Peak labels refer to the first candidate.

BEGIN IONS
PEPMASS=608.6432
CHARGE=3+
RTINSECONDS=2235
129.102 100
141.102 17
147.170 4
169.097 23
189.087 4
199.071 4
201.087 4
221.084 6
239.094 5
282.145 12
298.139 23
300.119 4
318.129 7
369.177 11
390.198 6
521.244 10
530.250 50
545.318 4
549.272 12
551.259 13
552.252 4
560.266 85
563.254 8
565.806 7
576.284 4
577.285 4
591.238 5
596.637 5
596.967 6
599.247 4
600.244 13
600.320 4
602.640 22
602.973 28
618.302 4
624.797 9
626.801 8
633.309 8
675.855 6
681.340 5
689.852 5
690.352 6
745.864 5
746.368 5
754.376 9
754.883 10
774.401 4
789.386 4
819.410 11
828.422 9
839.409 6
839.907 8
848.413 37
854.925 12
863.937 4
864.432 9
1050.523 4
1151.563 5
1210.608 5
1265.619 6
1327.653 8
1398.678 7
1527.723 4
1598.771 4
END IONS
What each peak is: none made
Ranked matches: unidentified
Neutral mass: 1822.908 Da

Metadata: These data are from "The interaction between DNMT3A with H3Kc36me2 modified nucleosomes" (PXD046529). The sample was taken from Homo sapiens. The proteins were cleaved with trypsin. Instrument | Orbitrap Fusion Lumos.